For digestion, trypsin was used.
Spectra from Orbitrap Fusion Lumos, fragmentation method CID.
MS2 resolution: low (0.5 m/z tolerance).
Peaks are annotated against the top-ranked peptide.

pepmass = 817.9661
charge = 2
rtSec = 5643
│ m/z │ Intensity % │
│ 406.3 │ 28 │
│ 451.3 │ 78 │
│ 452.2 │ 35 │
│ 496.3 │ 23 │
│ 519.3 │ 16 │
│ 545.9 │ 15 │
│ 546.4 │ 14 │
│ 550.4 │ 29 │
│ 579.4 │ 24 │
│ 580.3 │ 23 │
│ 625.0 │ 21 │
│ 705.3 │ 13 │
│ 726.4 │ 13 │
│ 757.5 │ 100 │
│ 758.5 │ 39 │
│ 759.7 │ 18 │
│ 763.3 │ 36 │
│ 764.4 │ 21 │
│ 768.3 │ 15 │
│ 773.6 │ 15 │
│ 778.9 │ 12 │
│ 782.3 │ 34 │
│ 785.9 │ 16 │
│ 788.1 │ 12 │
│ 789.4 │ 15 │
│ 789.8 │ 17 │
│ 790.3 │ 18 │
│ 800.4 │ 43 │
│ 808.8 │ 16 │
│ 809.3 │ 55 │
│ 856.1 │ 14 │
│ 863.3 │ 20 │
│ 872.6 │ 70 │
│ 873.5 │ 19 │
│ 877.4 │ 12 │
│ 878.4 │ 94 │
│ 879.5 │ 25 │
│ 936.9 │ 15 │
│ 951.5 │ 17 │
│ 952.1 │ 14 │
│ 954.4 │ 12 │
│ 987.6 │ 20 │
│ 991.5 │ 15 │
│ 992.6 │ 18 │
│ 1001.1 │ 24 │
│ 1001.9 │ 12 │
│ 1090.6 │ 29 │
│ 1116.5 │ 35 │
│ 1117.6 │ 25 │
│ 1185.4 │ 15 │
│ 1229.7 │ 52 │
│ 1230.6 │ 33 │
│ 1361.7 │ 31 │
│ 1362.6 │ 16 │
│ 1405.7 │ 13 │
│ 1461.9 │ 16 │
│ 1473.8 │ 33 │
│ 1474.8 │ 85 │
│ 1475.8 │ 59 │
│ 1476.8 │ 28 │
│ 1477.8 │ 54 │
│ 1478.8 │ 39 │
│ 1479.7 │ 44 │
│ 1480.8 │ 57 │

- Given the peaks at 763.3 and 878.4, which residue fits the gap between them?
  Gap 115.1: aspartate (D), residue mass 115.0.

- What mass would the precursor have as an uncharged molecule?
  1633.918 Da. Working: subtract the proton mass 1.00728 from the m/z, then multiply by 2.

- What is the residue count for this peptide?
  The peptide has 12 residues.

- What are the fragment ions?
  757.5: y7; 872.6: y8; 987.6: y9; 1116.5: y10; 1229.7: y11; 406.3: b1; 519.3: b2; 763.3: b4; 878.4: b5; 991.5: b6; 1090.6: b7; 1361.7: b10; 809.3: prec-18(2+); 758.5: y7 M+1; 764.4: b4 M+1; 873.5: y8 M+1; 879.5: b5 M+1; 1117.6: y10 M+1; 1230.6: y11 M+1; 1362.6: b10 M+1

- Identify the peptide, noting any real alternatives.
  {"[+304.2071]-TIEDDLVSALVR": "99%"}

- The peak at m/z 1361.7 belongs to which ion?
  The ion b10 accounts for m/z 1361.7: the first 10 residues (TIEDDLVSAL), charge 1+.

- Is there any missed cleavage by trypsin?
  There are none.